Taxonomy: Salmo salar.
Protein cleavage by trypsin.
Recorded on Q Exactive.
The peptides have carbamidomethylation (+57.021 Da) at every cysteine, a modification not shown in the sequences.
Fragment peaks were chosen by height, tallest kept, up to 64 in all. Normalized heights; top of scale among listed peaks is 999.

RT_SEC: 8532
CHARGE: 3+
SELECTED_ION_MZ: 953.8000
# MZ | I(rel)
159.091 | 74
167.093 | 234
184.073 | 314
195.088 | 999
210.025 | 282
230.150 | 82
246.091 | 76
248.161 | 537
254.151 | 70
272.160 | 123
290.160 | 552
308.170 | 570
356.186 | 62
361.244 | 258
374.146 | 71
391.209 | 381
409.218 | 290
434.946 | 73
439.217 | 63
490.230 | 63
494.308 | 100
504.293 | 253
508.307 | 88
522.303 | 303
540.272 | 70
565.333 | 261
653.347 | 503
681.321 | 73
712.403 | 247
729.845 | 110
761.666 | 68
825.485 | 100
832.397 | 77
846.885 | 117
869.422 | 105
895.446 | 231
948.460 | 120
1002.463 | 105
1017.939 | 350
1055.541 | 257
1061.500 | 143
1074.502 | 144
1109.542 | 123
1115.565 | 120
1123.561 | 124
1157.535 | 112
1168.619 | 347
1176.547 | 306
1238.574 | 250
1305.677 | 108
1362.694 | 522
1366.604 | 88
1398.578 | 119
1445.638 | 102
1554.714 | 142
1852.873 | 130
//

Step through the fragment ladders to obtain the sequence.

The 3+ precursor ion, m/z 953.8000, has neutral mass 2858.378 Da.

From a start of water plus a proton (19.018), the y ions read from the C-terminal end:
y2 248.161: +229.143 = possibly K + T
y3 361.244: +113.083 = L/I
y4 508.307: +147.063 = F
y5 565.333: +57.026 = G
y6 712.403: +147.070 = F
y7 825.485: +113.082 = L/I
y9 1055.541: +230.056 = possibly D + D
y10 1168.619: +113.078 = L/I
y11 1305.677: +137.058 = H
y12 1362.694: +57.017 = G
Gap between the last y ion and the whole peptide (MH+): 1496.69 = residues left unassigned

Start at 1.007 (a proton) and follow the b series from the N-terminus:
b2 195.088: +194.081 = possibly G + H
b3 308.170: +113.082 = L/I
b4 409.218: +101.048 = T
b5 522.303: +113.085 = L/I
b6 653.347: +131.044 = M
b8 895.446: +242.099 = possibly N + Q
b10 1123.561: +228.115 = possibly D + L/I, or E + V
b11 1238.574: +115.013 = D
b ion 1554.714: +316.140 = possibly C(+57.02) + R

Between the cleavages of b 1238.574 and y 1362.694, by the precursor mass: 259.12 = possibly K + M

The steps fix {194.081}LTLM{242.099}{228.115}D{259.12}GHL{230.056}LFGFL{229.143}, where a mass stands for residues that they leave open. Leu and Ile weigh the same, so both are written L.

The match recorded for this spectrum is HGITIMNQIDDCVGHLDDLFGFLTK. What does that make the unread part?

194.081 = HG (calculated 194.080)
242.099 = NQ (calculated 242.102)
228.115 = ID (calculated 228.111)
259.12 = C(cam)V (calculated 259.099)
230.056 = DD (calculated 230.054)
229.143 = TK (calculated 229.143)
Peptide mass: 2858.373 Da (calculated).

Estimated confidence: confident
Fragment annotation: a2 167.093, b2 195.088, y2-H2O 230.150, int. MN 246.091, y2 248.161, int. GIT-H2O 254.151, int. GIT 272.160, b3-H2O 290.160, b3 308.170, y3 361.244, int. MNQ 374.146, b4-H2O 391.209, b4 409.218, b8-H2O++ 439.217, a5 494.308, b5-H2O 504.293, y4 508.307, b5 522.303, y5 565.333, b6 653.347, y6 712.403, y7 825.485, b8 895.446, b18++ 1017.939, y9 1055.541, b19++ 1074.502, b10 1123.561, y10 1168.619, b21++ 1176.547, b11 1238.574, y11 1305.677, y12 1362.694, b14 1554.714